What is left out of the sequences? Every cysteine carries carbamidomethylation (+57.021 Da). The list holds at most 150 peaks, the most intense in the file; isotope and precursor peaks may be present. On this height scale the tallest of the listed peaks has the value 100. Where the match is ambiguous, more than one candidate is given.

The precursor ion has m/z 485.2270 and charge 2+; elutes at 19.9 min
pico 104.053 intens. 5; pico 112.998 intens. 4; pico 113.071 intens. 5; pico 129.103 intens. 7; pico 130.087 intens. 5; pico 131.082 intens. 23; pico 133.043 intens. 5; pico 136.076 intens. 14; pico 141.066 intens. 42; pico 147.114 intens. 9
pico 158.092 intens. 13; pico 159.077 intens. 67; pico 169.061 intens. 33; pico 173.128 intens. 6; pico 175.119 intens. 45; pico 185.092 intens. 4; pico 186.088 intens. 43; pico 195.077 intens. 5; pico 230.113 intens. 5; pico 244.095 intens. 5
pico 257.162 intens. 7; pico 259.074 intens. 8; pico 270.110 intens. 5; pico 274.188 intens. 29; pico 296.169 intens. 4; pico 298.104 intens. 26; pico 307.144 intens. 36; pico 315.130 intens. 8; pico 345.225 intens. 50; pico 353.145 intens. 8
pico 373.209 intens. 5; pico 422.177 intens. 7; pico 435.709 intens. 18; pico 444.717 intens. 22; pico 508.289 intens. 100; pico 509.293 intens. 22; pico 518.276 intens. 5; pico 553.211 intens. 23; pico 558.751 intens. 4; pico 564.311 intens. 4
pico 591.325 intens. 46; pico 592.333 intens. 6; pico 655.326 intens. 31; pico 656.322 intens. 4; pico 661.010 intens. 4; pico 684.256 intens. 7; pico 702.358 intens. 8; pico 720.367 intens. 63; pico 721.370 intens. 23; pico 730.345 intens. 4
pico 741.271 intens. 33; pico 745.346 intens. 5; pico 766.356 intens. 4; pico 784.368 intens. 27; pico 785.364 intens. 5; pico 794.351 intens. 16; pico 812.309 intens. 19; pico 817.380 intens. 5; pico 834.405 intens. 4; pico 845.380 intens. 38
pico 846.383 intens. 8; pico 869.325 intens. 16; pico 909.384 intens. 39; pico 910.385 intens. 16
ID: ANEM[Oxidation]YAVR - firm, 99%
Modifications: oxidation on M4 | Precursor error: +0.9 ppm | Matched intensity: 51% | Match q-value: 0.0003 | Stretches of unproven order: A1-N2
Assignments:
  508.289 y4+
  720.367 y6-CH4SO+
  345.225 y3+
  591.325 y5-CH4SO+
  175.119 y1+
  186.088 b2+
  169.061 b2-NH3+
  655.326 y5+
  274.188 y2+
  784.368 y6+
  298.104 b3-NH3+
  721.370 y6-CH4SO+ isotope
  509.293 y4+ isotope
  136.076 Y immonium
  158.092 a2+
  315.130 b3+
  257.162 y2-NH3+
  592.333 y5-CH4SO+ isotope
  104.053 M immonium
  244.095 internal-NE
  766.356 y6-H2O+
Likely interfering peptide: TGAGMMDCK, 2+, precursor 485.69. Ions: y1+ 147.114, b2+ 159.077, b3+ 230.113, y2+ 307.144, y4+ 553.211, y5+ 684.256, y6+ 741.271, y7+ 812.309

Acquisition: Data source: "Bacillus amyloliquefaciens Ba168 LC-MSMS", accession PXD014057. This sample is of Bacillus amyloliquefaciens origin. Recorded for this sample: strain: Ba168 (CGMCC 6462); material: culture supernatant proteins; medium: inorganic nitrogen medium (glucose, ammonium sulfate); time: 72 h; extract: ammonium sulfate precipitate, tryptic digest. Protease: trypsin. The instrument used was Q Exactive.